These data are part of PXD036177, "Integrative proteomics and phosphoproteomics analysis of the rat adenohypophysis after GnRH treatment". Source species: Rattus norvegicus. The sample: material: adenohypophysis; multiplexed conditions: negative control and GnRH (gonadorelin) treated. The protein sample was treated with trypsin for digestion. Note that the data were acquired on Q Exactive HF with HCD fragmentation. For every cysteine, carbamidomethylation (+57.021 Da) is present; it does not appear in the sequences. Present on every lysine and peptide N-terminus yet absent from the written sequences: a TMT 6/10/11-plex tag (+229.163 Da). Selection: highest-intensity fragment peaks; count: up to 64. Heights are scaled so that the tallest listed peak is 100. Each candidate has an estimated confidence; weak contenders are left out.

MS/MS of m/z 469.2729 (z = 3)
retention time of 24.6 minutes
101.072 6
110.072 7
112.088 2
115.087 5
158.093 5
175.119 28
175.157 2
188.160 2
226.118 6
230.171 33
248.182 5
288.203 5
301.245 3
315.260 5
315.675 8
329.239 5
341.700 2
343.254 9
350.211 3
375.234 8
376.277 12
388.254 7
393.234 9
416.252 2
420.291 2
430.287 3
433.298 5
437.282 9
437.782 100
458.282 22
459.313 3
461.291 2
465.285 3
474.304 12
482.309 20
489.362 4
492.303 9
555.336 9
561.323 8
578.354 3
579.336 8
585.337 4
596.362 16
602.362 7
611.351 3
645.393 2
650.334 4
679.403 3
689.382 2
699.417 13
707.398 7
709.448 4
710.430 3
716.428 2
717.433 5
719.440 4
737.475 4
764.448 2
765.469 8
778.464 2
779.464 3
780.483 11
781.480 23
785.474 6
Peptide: YVSQPQVVTR (confidence 99%)
Mods: only the fixed ones
Theoretical neutral mass: 1404.7928 Da
Precursor mass error: +2.9 ppm
Backbone bonds with an ion: 8 of 9
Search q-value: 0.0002
From protein: Synaptogyrin-2 (Syngr2, O54980)
Residues: 20-29
Protein's organism: Rattus norvegicus
Order not shown by the fragments: V8-T9
Annotated peaks: 175.119 -> y1; 375.234 -> y3; 474.304 -> y4; 602.362 -> y5; 699.417 -> y6; 350.211 -> y6^2; 393.234 -> b1; 492.303 -> b2; 579.336 -> b3; 707.398 -> b4; 158.093 -> y1-NH3; 585.337 -> y5-NH3; 341.700 -> y6-NH3^2; 561.323 -> b3-H2O; 689.382 -> b4-H2O; 679.403 -> a4; 101.072 -> Q immonium; 112.088 -> R-NH3 immonium; 230.171 -> cleaved tag